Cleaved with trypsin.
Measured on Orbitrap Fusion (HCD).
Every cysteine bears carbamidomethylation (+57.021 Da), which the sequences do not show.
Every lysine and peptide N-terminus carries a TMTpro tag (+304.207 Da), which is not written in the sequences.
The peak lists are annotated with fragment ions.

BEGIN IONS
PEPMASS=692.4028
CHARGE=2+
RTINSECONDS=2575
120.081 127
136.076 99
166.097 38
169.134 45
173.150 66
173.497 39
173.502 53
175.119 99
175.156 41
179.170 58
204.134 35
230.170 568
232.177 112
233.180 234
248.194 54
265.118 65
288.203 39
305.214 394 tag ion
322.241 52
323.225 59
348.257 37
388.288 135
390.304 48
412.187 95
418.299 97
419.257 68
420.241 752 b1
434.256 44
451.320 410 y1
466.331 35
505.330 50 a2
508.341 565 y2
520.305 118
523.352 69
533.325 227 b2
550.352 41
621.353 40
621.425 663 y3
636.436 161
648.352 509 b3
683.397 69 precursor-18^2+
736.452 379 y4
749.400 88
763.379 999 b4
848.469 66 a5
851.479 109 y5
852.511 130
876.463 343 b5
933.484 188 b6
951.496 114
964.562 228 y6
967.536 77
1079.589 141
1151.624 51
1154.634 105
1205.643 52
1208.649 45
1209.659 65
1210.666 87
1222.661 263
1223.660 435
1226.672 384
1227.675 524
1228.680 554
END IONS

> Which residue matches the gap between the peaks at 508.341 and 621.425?
Peak-to-peak difference 113.084; matches leucine or isoleucine (L/I), residue mass 113.084.

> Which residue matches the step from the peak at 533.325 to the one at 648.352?
The step is 115.027; aspartate (D) has residue mass 115.027 and matches it.

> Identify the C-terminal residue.
It is lysine (K).

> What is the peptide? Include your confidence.
DLDDLGK
Probability correct: 99%

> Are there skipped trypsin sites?
Count: 0.